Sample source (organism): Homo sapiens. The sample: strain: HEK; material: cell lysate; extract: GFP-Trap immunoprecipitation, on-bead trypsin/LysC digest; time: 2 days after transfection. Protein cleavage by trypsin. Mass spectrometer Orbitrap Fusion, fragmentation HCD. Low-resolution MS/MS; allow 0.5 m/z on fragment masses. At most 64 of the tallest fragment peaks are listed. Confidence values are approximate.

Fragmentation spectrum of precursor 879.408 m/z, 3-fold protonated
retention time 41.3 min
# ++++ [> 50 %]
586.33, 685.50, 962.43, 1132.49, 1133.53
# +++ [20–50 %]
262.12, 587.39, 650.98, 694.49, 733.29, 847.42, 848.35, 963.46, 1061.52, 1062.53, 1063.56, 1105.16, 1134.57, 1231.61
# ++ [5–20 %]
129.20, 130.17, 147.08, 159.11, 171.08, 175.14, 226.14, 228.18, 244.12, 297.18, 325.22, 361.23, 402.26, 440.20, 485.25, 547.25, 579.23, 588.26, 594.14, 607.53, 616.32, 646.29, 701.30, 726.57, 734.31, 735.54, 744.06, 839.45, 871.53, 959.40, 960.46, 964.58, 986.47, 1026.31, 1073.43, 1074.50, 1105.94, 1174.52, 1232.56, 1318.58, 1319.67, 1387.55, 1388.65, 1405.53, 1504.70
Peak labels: 147.08: y1, 175.14: b2, 228.18: b3-18, 244.12: y2-18, 262.12: y2, 361.23: y3, 586.33: y5, 587.39: y5 M+1, 616.32: b12^2+ or y11^2+, 646.29: b6, 650.98: b13-18^2+ or y12-18^2+, 694.49: b14-18^2+ or y13-18^2+, 733.29: b7 or y6, 839.45: y16^2+, 847.42: y7, 848.35: y7 M+1, 959.40: b9, 962.43: y8, 963.46: y8 M+1, 1026.31: b20^2+, 1061.52: y9, 1062.53: y9 M+1, 1073.43: b10, 1132.49: y10, 1133.53: y10 M+1, 1174.52: b11, 1231.61: y11 or y23^2+, 1318.58: y12 or b13, 1387.55: b14-18, 1405.53: b14, 1504.70: b15
Ranked matches: {"SSAEDRSPENTGSSVAVDNFPQVDK": "99%"}
Formula: C108H170N32O45 | Share of listed intensity explained: 64% | Cleavages seen: 14 of 24 | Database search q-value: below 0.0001 | Protein's organism: Homo sapiens | Neutral mass: 2635.202 Da | Residues the ladder does not order: A3-R6, S7-E9, G12-S14, N19-F20, P21-Q22